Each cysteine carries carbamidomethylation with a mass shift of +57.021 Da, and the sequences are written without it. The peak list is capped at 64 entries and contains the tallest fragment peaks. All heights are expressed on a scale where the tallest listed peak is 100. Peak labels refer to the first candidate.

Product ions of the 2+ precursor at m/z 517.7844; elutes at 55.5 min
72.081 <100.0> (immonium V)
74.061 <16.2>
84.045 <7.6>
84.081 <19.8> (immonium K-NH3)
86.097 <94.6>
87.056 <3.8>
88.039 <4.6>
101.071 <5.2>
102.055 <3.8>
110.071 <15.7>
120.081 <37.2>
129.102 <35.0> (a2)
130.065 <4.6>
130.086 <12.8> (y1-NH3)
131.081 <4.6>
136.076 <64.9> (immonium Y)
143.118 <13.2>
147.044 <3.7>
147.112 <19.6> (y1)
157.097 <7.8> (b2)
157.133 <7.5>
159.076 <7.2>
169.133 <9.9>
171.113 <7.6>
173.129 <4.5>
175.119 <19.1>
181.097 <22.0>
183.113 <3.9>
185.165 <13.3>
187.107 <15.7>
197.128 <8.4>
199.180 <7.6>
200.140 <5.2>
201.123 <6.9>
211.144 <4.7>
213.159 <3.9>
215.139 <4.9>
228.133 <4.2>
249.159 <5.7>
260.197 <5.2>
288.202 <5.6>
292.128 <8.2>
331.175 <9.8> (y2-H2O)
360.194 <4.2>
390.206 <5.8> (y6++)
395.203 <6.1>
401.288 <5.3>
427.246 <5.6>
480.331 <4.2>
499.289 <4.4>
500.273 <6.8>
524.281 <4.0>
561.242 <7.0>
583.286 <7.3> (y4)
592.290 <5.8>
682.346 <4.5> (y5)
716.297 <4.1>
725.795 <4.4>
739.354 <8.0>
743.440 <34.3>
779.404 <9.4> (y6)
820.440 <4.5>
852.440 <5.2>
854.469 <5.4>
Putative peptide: VGVPVYAW[+15.9949]K
Est. probability: 65%

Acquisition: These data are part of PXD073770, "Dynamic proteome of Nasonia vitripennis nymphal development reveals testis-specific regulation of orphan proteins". This one is from Nasonia vitripennis. Digestion of the proteins employed trypsin. Acquisition instrument: Q Exactive HF.